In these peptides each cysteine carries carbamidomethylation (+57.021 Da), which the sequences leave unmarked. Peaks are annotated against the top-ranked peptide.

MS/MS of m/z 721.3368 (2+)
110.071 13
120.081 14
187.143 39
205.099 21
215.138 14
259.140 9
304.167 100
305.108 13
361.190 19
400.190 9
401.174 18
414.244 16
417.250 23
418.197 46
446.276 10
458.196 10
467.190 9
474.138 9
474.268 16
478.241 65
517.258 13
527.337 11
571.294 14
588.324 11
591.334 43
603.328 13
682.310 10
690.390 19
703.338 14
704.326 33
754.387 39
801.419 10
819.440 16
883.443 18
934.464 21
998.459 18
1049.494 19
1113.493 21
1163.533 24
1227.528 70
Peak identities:
478.241  y4
591.334  y5 +I
754.387  y6 +Y
883.443  y7 +E
998.459  y8 +D
1113.493  y9 +D
1227.528  y10 +N
215.138  b2 +TL
414.244  y4-CH4SO
690.390  y6-CH4SO
934.464  y8-CH4SO
1049.494  y9-CH4SO
1163.533  y10-CH4SO
187.143  a2
Best candidate: TLNDDEYIGM[Oxidation]VR [confident]
Calculated mass: 1440.6555 Da; Precursor error: +2.5 ppm; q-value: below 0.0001; Order not shown by the fragments: T1-L2, G9-R12

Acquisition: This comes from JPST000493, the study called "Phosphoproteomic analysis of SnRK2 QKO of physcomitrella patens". Experimental condition: organism: Physcomitrella patens. Proteins were subjected to digestion with trypsin. Analysis was carried out on TripleTOF 5600.